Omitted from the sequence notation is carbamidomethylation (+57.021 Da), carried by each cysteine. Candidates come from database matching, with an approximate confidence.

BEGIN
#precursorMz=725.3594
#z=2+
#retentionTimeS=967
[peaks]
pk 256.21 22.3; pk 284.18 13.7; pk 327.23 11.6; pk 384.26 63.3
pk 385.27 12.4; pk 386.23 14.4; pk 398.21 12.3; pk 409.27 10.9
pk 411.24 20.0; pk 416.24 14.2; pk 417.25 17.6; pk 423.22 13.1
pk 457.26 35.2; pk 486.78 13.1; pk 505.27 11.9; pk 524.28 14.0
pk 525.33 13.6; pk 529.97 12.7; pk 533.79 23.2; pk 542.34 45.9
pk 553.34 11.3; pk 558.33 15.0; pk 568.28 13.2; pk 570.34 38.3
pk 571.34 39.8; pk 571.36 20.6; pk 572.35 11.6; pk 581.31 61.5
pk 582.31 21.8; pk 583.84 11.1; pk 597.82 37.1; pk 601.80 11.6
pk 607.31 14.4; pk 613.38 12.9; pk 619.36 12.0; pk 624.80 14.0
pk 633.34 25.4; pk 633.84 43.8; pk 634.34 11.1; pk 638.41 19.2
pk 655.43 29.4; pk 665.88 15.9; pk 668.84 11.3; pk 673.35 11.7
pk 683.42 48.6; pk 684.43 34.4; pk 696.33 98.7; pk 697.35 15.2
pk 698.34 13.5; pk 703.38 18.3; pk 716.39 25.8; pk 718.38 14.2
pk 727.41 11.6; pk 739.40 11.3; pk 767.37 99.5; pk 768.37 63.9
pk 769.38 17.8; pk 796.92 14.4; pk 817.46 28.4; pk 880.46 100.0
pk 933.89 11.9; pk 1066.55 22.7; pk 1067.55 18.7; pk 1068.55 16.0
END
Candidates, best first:
1. LAAQWLADGTM[Oxidation]TR (prob. 0.99)
Mods: oxidation on M11; Chemical formula: C62H100N18O20S; Calculated monoisotopic mass: 1448.7082 Da; Precursor mass error: -2.7 ppm; Explained intensity: 58%; Bonds covered: 10 of 12; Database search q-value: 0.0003; Protein: Uncharacterized protein YFR018C (YFR018C, P43599); Neutral mass: 1448.704 Da
Assigned peaks:
b3+: 256.21
b4+: 384.26
b4+ isotope: 385.27
y3+: 423.22
y4+: 524.28
y9++: 533.79
a5+: 542.34
b5-NH3+: 553.34
b5+: 570.34
y5+: 581.31
y5+ isotope: 582.31
y10++: 597.82
y11++: 633.34
a6+: 655.43
y12++: 668.84
b6+: 683.42
y6+: 696.33
y6+ isotope: 697.35
parent-H2O++: 716.39
y7+: 767.37
y7+ isotope: 768.37
y8+: 880.46
y9+: 1066.55
y9+ isotope: 1067.55

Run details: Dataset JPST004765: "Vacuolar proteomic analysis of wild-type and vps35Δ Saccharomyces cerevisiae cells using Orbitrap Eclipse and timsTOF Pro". The analysed material came from Saccharomyces cerevisiae. Experimental condition: strain: BY4741; material: isolated vacuoles; genotype: wild type; time: stationary phase. Proteins were cut into peptides with trypsin. Low-resolution MS/MS; allow 0.5 m/z on fragment masses.